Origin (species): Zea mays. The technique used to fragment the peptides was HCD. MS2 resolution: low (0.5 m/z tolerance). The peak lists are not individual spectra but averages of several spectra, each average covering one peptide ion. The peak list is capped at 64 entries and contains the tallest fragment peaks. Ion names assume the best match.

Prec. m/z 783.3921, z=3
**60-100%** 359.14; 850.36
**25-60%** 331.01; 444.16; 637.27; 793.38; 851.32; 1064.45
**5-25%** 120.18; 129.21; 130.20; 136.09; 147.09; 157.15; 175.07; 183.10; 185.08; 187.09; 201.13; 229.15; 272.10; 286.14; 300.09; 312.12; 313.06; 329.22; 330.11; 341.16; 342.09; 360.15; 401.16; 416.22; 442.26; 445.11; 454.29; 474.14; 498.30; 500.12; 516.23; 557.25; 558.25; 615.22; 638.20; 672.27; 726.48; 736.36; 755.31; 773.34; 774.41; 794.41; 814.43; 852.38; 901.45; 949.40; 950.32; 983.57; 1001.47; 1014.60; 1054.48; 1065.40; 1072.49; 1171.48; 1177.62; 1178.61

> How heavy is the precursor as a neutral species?
That works out to 2347.154 Da: (m/z − 1.00728) × 3.

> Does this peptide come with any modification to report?
No modifications to list.

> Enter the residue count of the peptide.
The peptide is 22 residues long.

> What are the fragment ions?
175.07 = y1; 359.14 = y3; 474.14 = y4; 637.27 = y5; 736.36 = y6; 793.38 = y7; 850.36 = y8; 949.40 = y9; 1064.45 = y10; 1177.62 = y11; 331.01 = b3; 444.16 = b4; 557.25 = b5; 672.27 = b6; 773.34 = b7; 1001.47 = b9; 1072.49 = b10; 1171.48 = b11; 157.15 = y1-H2O; 341.16 = y3-H2O; 342.09 = y3-NH3; 185.08 = b2-H2O; 313.06 = b3-H2O; 755.31 = b7-H2O; 1054.48 = b10-H2O; 416.22 = a4; 136.09 = immonium Y; 360.15 = y3 isotope; 445.11 = b4 isotope; 638.20 = y5 isotope; 794.41 = y7 isotope; 851.32 = y8 isotope; 950.32 = y9 isotope; 1065.40 = y10 isotope; 1178.61 = y11 isotope

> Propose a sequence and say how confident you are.
DSQILDTLDAVLDVGGVYDPSR (0.99)